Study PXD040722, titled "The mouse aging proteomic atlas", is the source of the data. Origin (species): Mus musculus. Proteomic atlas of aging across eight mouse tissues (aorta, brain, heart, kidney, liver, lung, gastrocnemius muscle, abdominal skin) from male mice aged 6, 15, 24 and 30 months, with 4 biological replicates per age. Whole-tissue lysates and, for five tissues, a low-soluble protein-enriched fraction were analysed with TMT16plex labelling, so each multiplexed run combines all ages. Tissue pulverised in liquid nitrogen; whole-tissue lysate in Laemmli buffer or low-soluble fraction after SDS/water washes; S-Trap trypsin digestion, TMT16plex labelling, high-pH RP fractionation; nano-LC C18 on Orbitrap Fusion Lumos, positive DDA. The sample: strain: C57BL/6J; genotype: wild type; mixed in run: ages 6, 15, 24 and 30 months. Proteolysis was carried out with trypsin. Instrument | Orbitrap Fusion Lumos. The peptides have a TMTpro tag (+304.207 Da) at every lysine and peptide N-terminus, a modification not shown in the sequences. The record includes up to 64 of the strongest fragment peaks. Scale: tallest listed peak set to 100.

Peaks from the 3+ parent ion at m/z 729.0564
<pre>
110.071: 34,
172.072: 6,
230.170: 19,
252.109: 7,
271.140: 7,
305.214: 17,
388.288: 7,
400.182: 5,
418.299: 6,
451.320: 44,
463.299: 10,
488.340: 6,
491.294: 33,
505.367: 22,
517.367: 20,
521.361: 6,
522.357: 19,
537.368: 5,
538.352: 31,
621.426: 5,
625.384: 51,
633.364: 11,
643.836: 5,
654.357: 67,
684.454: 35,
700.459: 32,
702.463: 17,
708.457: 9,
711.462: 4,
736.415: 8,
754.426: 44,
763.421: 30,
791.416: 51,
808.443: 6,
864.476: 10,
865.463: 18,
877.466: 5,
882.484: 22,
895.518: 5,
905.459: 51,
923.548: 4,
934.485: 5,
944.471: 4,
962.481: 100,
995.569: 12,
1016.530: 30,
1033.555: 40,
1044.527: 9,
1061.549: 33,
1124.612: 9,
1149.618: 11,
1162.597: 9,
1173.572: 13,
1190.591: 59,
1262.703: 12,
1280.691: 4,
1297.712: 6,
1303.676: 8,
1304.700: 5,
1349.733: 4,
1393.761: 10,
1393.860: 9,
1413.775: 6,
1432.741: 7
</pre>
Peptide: WYHNGVELQESSK, confident
Mods: only the fixed ones
Molecular formula: C86[13C]14H151N21[15N]4O29
Calculated monoisotopic mass: 2184.1461 Da
Mass error: +0.6 ppm
Intensity explained: 72%
Bond coverage: 12 of 12
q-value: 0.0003
Taxon: Mus musculus
Observed mass: 2184.147 Da
Residues the ladder does not order: none
Peak identities: b(5) = 962.481, b(2) = 654.357, b(7) = 1190.591, y(3) = 625.384, b(3) = 791.416, b(4) = 905.459, y(1) = 451.320, y(4) = 754.426, a(6) = 1033.555, Imm-H = 110.071, b(6) = 1061.549, b(1) = 491.294, y(2) = 538.352, a(3) = 763.421, y(5) = 882.484, y(5)-NH3 = 865.463, tag ion = 305.214, b(7)-NH3 = 1173.572, y(9)-H2O = 1262.703, y(6) = 995.569, y(5)-H2O = 864.476, a(1) = 463.299, y(7) = 1124.612, b(6)-NH3 = 1044.527, a(7) = 1162.597, y(4)-H2O = 736.415, b(8) = 1303.676, int NGV = 271.140, int HN = 252.109, int NG = 172.072, a(5) = 934.485, int NGVE = 400.182, a(4) = 877.466, b(5)-H2O = 944.471, y(9) = 1280.691